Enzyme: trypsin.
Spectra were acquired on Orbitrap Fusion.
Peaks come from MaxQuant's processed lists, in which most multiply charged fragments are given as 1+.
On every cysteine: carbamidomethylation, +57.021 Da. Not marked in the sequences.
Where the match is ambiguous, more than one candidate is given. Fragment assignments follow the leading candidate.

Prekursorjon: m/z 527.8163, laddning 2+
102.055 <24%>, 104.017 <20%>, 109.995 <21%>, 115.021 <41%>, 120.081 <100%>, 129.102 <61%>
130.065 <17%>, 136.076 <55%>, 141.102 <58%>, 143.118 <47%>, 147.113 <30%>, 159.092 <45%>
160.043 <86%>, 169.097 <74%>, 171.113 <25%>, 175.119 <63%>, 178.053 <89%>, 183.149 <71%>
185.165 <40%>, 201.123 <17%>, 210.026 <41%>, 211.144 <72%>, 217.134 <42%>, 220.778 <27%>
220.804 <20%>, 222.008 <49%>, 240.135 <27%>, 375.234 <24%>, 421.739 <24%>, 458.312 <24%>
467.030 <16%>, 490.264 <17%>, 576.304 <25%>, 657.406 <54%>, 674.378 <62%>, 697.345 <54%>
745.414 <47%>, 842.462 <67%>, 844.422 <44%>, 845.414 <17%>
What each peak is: 175.119 -> y1, 375.234 -> y3, 490.264 -> y4, 674.378 -> y6, 745.414 -> y7, 842.462 -> y8, 421.739 -> y8++, 185.165 -> a2
Best hit: LVPAALDISR
Estimated confidence: 0.99
PTMs: none; Molecular formula: C47H83N13O14; Theoretical neutral mass: 1053.6182 Da; Precursor mass error: -0.2 ppm; Precursor neutral mass: 1053.618 Da